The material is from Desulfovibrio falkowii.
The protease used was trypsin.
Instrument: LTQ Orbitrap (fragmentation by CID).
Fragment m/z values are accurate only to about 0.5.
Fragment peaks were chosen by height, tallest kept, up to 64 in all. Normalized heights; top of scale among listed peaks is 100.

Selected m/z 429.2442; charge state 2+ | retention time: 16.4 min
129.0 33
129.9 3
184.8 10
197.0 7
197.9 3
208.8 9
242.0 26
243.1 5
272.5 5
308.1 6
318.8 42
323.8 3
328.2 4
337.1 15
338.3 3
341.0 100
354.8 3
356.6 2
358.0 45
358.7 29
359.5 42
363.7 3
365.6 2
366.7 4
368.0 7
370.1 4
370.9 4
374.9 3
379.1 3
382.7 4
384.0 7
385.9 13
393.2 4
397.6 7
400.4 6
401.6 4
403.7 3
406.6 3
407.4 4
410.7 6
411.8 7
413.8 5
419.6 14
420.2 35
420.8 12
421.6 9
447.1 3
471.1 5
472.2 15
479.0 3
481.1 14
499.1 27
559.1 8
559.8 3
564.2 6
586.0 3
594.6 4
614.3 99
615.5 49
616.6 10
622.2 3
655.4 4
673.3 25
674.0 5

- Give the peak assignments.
  472.2 -> y(4); 559.1 -> y(5); 673.3 -> y(6); 337.1 -> y(6)++; 184.8 -> b(2); 385.9 -> b(4); 499.1 -> b(5); 586.0 -> b(6); 368.0 -> b(4)-H2O; 481.1 -> b(5)-H2O; 420.2 -> precursor-H2O++

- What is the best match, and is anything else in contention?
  {"LANSISPR": 0.95}

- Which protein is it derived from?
  Nickel-dependent hydrogenase large subunit (Defa_13760, A0ABQ0E852), residues 144 to 151.

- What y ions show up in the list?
  y4, y5 and y6.

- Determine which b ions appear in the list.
  b2, b4, b5 and b6.

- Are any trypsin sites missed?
  No.